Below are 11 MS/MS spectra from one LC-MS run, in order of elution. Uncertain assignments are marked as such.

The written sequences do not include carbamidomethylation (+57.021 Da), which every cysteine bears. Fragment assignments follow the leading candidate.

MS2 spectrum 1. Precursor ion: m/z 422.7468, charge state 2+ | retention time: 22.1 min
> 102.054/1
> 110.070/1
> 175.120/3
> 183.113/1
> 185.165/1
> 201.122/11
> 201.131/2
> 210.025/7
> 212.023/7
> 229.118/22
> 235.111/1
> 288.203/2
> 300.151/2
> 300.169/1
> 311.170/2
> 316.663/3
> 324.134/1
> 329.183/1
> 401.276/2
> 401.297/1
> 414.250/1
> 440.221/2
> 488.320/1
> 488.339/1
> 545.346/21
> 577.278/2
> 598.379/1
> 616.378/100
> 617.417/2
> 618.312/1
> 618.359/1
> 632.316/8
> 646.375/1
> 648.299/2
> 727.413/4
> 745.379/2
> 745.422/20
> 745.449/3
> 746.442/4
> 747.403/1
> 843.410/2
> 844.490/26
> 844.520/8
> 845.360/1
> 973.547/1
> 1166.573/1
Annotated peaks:
mz,ion
102.054,E immonium
175.120,y1
201.122,a2
229.118,b2
288.203,y2
329.183,AGSI internal
488.320,y4
545.346,y5
616.378,y6
727.413,y7-H2O
745.422,y7
844.490,precursor
What it could be:
  VEAGSIIR (high)
Intensity explained: 72%

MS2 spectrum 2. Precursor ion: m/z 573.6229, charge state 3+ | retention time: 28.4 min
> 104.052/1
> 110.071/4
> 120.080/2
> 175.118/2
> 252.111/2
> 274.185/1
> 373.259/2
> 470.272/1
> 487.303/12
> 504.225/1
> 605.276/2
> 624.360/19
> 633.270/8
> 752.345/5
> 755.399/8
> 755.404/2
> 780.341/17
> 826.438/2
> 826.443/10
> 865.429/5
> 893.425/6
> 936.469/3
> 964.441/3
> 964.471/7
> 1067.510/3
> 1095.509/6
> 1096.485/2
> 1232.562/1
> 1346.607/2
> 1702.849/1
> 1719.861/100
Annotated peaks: none made
What it could be: no confident match

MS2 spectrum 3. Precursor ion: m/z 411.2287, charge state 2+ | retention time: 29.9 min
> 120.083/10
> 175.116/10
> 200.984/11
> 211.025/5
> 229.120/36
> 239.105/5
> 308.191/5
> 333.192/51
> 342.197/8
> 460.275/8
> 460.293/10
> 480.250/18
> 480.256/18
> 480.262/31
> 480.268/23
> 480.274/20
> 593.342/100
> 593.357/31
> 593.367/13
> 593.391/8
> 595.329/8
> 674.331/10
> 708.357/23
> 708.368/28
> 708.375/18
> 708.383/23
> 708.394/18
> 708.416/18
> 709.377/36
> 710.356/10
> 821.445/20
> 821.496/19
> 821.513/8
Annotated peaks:
mz,ion
120.083,F immonium
175.116,y1
229.120,b2
333.192,y3
342.197,b3
480.256,y4
593.342,y5
708.368,y6
What it could be:
  IDIFGTR (high)
Intensity explained: 40%

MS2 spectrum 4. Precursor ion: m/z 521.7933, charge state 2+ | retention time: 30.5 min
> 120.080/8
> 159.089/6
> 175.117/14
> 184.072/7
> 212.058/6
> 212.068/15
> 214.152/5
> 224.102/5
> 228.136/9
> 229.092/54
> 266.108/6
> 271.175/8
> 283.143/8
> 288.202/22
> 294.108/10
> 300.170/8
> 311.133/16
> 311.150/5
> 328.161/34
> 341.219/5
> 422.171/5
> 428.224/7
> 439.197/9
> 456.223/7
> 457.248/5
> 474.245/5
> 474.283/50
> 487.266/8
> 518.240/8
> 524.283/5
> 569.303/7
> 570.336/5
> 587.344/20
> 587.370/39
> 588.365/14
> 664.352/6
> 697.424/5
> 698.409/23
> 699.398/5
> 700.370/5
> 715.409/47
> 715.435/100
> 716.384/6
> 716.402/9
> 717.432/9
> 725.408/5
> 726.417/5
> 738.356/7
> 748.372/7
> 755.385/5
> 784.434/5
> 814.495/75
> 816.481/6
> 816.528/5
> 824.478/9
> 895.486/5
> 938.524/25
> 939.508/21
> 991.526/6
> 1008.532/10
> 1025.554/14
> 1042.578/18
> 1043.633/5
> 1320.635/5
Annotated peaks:
mz,ion
159.089,W immonium
175.117,y1
271.175,y2-NH3
288.202,y2
457.248,y3-NH3
474.283,y3
569.303,b5
699.398,y5
738.356,b6-NH3
755.385,b6
1042.578,precursor
What it could be:
  KSQPQWLR (low)

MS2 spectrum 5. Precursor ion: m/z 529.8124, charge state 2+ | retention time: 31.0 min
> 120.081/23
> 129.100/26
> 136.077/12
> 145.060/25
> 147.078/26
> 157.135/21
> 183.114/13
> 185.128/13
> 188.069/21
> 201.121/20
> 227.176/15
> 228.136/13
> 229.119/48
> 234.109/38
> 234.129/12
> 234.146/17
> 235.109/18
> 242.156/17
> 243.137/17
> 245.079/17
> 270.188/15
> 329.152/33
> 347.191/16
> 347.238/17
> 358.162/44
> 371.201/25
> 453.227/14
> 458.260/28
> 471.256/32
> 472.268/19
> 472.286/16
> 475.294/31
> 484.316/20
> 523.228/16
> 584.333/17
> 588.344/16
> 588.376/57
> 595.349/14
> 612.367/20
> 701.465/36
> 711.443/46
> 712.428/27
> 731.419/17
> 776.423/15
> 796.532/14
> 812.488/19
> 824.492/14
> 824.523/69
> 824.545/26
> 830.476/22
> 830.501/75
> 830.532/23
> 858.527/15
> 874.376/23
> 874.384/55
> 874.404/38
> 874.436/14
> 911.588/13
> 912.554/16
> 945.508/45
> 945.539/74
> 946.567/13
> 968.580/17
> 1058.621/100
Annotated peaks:
mz,ion
201.121,a2
229.119,b2
234.146,y2
358.162,b3
453.227,b4-H2O
458.260,y4-NH3
471.256,b4
475.294,y4
584.333,b5
588.376,y5
701.465,y6
812.488,y7-H2O
830.501,y7
945.539,y8
1058.621,precursor
What it could be:
  IDELLQLSK (high)
Intensity explained: 36%

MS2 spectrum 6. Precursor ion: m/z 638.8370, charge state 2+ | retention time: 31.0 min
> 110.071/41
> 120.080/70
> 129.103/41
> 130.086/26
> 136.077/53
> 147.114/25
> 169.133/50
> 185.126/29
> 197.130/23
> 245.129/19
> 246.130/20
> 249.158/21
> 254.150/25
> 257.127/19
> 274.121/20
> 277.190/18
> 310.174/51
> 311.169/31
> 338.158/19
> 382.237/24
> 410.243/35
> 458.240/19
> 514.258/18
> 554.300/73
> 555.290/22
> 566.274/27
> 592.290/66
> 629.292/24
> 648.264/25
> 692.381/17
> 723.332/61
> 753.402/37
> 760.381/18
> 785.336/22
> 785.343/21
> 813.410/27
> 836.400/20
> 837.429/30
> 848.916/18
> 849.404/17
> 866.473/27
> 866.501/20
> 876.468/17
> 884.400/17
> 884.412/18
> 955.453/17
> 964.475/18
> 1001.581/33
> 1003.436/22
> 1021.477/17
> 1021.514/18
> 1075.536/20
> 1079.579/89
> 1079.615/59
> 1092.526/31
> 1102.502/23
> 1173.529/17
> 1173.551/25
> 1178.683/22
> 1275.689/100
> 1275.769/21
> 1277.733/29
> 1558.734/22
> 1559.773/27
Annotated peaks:
mz,ion
185.126,b2
592.290,y5
723.332,y6
836.400,y7
964.475,y8
1021.477,y9
1092.526,y10
What it could be:
  IAAGQLMGSLCR (high)
Intensity explained: 13%

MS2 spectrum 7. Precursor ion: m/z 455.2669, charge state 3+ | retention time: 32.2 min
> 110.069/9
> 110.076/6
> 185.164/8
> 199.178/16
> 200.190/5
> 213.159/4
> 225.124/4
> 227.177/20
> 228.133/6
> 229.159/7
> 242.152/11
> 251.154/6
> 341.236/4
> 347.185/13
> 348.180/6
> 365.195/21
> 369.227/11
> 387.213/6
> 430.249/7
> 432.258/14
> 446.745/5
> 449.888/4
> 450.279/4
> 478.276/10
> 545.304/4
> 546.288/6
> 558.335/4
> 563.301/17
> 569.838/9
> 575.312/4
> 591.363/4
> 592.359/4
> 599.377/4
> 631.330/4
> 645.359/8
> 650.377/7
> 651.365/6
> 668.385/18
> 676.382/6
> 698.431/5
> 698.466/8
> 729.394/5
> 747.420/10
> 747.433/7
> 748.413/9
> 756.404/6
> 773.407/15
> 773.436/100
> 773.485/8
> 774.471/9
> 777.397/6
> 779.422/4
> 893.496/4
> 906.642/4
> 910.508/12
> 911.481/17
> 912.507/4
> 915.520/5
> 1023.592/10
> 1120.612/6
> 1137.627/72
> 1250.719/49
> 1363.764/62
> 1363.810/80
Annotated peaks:
mz,ion
110.069,H immonium
199.178,a2
227.177,b2
251.154,LH internal
365.195,NLH internal
387.213,y7++
432.258,y4
446.745,y8-H2O++
478.276,LNLH internal
563.301,y5
591.363,b5
676.382,y6
756.404,y7-NH3
773.436,y7
910.508,y8
915.520,b8-NH3
1023.592,y9
1120.612,y10-NH3
1137.627,y10
1250.719,y11
What it could be:
  LLNLHPLMGTVR (very high)
Intensity explained: 47%

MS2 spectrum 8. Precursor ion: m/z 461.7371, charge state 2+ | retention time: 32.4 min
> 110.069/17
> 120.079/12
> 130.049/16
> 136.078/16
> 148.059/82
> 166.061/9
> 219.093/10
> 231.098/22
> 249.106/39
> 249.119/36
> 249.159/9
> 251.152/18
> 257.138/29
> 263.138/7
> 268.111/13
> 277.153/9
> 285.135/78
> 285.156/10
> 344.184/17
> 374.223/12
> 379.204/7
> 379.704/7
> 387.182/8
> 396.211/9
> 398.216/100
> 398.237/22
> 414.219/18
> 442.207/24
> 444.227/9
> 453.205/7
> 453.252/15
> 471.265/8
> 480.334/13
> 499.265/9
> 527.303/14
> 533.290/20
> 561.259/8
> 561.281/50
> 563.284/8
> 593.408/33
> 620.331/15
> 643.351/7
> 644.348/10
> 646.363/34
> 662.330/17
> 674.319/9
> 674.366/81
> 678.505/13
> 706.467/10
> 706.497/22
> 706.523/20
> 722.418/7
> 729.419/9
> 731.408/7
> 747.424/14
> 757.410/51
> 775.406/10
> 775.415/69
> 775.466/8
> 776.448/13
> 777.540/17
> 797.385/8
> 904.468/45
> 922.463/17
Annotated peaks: none made
What it could be: unassigned

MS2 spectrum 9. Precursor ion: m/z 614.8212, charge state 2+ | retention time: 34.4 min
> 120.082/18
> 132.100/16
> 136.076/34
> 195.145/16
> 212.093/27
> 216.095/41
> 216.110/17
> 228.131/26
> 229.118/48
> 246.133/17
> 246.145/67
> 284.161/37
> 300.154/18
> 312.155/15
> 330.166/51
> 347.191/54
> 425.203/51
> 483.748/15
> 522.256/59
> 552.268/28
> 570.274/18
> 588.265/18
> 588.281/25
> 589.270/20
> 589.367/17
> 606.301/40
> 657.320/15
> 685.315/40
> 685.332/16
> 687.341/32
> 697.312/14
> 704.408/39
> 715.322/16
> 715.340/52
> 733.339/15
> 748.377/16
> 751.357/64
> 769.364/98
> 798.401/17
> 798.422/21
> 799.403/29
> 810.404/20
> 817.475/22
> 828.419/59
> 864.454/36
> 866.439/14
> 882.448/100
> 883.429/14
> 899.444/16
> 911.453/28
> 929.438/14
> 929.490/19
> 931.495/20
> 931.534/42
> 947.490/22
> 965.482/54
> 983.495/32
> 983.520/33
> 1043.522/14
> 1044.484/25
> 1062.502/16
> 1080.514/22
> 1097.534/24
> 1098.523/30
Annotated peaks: none made
What it could be: no peptide assigned

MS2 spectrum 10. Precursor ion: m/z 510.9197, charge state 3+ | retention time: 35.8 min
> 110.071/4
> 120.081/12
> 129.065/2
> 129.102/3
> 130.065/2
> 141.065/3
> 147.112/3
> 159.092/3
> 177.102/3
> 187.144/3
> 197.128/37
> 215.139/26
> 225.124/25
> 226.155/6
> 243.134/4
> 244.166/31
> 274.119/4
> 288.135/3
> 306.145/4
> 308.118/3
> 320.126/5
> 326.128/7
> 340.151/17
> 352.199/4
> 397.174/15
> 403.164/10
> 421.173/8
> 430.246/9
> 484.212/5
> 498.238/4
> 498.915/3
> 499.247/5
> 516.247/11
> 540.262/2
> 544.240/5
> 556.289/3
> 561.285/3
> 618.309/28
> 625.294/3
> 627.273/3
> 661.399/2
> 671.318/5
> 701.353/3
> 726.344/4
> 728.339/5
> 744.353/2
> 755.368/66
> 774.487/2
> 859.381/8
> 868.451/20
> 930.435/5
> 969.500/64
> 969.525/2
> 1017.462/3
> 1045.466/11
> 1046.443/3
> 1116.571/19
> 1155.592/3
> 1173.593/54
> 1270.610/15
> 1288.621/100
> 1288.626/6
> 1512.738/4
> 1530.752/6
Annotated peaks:
mz,ion
110.071,H immonium
120.081,F immonium
129.102,y1-H2O
147.112,y1
159.092,W immonium
215.139,a2
225.124,b2-H2O
226.155,y2-H2O
243.134,b2
244.166,y2
288.135,GFT-H2O internal
306.145,GFT internal
320.126,DGF internal
326.128,HGM internal
340.151,b3-H2O
352.199,TIH internal
397.174,b4-H2O
421.173,DGFT internal
430.246,y3
544.240,b5-H2O
561.285,y4
618.309,y5
701.353,y12++
755.368,y6
868.451,y7
969.500,y8
1116.571,y9
1155.592,y10-H2O
1173.593,y10
1270.610,y11-H2O
1288.621,y11
1530.752,precursor
What it could be:
  ELDGFTIHGMWPK (very high)
Intensity explained: 77%

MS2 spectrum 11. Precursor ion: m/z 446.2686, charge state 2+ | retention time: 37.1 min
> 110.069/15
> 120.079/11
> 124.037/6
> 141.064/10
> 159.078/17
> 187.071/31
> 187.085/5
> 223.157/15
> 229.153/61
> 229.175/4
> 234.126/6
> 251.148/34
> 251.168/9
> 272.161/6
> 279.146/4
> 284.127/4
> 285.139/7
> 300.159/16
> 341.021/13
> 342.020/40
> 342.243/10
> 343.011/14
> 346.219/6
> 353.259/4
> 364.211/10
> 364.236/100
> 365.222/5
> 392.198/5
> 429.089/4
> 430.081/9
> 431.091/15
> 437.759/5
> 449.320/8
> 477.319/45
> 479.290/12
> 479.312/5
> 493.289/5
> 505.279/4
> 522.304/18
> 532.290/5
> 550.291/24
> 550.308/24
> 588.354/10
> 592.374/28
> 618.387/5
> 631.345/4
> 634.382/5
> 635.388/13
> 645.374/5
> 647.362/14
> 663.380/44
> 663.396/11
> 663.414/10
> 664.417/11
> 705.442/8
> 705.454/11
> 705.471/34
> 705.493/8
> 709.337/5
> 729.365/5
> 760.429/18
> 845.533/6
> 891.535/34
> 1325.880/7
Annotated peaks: none made
What it could be: unassigned

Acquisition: Source organism: Schistosoma haematobium. First in-depth proteomic characterisation of Schistosoma haematobium extracts that interact with the host: adult excretory/secretory products, adult tegument, egg excretory/secretory products and soluble egg antigens. Adult ES, tegument and egg ES were fractionated by OFFGEL electrophoresis into 24 fractions per replicate, while soluble egg antigen samples were digested in solution; numbers of replicates differ between extracts. Recorded for this sample: strain: Egyptian strain. Protein digestion was performed with trypsin. MS/MS acquired on TripleTOF 5600.